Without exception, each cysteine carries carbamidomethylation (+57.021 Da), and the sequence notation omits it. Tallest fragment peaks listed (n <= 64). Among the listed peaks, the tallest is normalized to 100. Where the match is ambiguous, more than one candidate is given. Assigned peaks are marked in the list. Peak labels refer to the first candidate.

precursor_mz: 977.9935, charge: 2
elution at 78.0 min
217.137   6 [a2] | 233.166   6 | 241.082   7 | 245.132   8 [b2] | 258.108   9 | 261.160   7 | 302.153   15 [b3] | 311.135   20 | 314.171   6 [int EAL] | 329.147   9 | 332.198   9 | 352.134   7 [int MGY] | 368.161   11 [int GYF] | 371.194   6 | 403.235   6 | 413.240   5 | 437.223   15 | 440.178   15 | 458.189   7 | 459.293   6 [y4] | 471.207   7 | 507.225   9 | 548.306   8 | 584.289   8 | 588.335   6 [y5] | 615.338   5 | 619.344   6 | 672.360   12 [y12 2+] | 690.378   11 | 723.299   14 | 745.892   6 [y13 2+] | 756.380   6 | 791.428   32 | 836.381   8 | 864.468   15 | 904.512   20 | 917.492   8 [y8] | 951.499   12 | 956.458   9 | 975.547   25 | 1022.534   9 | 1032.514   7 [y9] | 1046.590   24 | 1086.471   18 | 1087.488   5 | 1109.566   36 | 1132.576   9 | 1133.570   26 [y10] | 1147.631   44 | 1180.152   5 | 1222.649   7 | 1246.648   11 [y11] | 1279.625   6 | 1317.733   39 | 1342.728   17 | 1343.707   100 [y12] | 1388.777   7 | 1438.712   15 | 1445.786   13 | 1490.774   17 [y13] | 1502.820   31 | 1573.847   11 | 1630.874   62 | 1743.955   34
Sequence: LMGYFPITN[Deamidated]SLEEALQK
Confidence: 98%
PTMs: deamidation on N9
Calculated monoisotopic mass: 1953.9758 Da
Precursor error: -1.7 ppm
Bond coverage: 10 of 16
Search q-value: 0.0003
Observed mass: 1953.972 Da
Residues the ladder does not order: L1-M2, S10-E12, A14-K17

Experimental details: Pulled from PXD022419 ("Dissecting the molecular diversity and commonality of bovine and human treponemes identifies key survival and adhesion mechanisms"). Enzymatic digestion was performed using trypsin. Run on Q Exactive.